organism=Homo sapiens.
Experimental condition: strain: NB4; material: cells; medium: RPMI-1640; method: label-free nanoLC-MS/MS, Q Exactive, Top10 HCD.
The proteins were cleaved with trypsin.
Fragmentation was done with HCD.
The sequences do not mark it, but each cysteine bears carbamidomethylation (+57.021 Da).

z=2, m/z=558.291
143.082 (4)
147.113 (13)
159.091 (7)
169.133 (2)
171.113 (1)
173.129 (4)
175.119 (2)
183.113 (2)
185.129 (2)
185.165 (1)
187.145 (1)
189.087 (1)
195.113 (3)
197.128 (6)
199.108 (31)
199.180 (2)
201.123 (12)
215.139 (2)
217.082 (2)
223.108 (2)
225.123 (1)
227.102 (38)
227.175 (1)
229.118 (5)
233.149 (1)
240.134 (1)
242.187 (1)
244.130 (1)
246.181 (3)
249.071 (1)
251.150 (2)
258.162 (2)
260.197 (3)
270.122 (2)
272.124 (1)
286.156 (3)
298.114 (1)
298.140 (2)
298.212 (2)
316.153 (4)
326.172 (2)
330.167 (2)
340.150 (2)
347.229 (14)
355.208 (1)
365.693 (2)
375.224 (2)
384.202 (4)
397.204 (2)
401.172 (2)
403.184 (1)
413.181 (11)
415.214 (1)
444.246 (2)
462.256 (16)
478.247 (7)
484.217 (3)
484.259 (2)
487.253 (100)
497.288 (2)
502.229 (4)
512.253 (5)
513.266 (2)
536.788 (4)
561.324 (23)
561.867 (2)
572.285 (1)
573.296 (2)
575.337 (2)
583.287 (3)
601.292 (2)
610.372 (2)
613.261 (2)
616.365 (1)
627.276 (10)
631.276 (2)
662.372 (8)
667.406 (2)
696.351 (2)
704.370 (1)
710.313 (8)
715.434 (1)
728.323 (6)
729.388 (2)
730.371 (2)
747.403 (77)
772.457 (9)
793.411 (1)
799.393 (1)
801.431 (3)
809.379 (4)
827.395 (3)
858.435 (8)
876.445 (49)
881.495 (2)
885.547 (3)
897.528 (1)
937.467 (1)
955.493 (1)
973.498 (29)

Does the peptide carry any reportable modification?
Yes; carbamylation on the N-terminus.

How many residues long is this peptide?
Residue count: 9.

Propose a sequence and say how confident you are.
* (carb)-VPEWVDTVK - 0.99

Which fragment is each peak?
487.253	y8++
747.403	y6+
876.445	y7+
227.102	internal PE
199.108	internal PE-CO
973.498	y8+
561.324	y5+
462.256	y4+
347.229	y3+
147.113	y1+
201.123	internal TV
413.181	internal PEW
627.276	internal PEWVD
858.435	y7-H2O+
159.091	imm W
478.247	y8-H2O++
728.323	internal PEWVDT
512.253	internal PEWV
316.153	internal VDT
143.082	b1+
502.229	internal WVDT
173.129	internal TV-CO
246.181	y2+
286.156	internal WV
298.140	internal VDT-H2O
217.082	internal DT
730.371	y6-NH3+
258.162	internal WV-CO
729.388	y6-H2O+
444.246	y4-H2O+
365.693	y6-NH3++
183.113	internal TV-H2O
955.493	y8-H2O+
240.134	b2+
189.087	internal DT-CO

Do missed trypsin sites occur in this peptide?
None present.

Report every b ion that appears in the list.
b1 and b2.

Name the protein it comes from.
Small ribosomal subunit protein eS19 (RPS19, P39019), residues 30 to 38.